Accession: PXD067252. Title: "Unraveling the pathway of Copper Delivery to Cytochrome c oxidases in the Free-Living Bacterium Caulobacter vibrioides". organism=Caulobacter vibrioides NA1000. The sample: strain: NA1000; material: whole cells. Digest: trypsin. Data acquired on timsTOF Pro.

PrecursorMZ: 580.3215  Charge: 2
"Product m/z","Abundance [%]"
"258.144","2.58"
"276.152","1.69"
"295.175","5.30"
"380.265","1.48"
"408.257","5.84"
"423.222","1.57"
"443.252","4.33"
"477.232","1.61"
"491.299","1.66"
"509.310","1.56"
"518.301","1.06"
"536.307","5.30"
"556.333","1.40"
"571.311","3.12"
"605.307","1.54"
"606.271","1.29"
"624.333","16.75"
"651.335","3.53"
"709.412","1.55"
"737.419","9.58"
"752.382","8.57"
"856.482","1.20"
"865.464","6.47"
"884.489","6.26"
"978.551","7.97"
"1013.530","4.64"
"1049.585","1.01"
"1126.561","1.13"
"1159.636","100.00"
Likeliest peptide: no confident match
Precursor neutral mass: 1158.628 Da